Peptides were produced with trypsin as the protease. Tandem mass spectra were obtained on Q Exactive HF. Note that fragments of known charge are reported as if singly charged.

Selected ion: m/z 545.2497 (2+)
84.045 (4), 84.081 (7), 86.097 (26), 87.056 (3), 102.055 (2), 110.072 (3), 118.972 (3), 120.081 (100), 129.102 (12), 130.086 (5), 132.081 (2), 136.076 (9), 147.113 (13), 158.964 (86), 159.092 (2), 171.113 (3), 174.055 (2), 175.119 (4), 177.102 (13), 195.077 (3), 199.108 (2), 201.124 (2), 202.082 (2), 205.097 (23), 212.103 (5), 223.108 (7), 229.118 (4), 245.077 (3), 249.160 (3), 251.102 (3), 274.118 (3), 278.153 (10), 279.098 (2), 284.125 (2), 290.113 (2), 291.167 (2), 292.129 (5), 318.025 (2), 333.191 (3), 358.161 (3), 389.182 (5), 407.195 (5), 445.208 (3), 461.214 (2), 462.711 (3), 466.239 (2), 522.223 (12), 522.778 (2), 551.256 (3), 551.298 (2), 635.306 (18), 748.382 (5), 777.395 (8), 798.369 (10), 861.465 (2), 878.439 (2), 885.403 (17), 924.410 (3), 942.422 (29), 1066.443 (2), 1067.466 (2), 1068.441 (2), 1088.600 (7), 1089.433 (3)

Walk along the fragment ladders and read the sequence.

The neutral mass is 1088.485 Da for the 2+ precursor at m/z 545.2497.

y ions, from the C-terminus, starting at water plus a proton (19.018):
y1 147.113: +128.095 = K
y2 278.153: +131.040 = M
y3 407.195: +129.042 = E
y4 522.223: +115.028 = D
y5 635.306: +113.083 = L/I
y6 798.369: +163.063 = Y
y7 885.403: +87.034 = S
y8 942.422: +57.019 = G
From the end of the y ladder to the whole peptide (MH+): 147.07 = F

b series, read from the N-terminus, beginning at a proton (1.007):
b2 205.097: +204.090 = possibly F + G (order not shown)
b3 292.129: +87.032 = S

The matched peptide reads FGSYLDEMK and has a calculated mass of 1088.485 Da. Caveat: nothing in these steps tells L from I.

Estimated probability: 0.99
Labelled peaks: 120.081 (imm F), 942.422 (y8), 86.097 (imm L/I), 205.097 (b2), 635.306 (y5), 885.403 (y7), 177.102 (a2), 147.113 (y1), 522.223 (y4), 129.102 (y1-18), 798.369 (y6), 278.153 (y2), 136.076 (imm Y), 84.081 (imm K-17), 223.108 (SY-28 internal), 407.195 (y3), 292.129 (b3), 389.182 (y3-18), 130.086 (y1-17), 229.118 (LD internal), 84.045 (imm E-18), 358.161 (LDE internal), 245.077 (DE internal), 251.102 (SY internal), 462.711 (y8-18(2+)), 274.118 (b3-18), 924.410 (y8-18), 102.055 (imm E), 201.124 (LD-28 internal)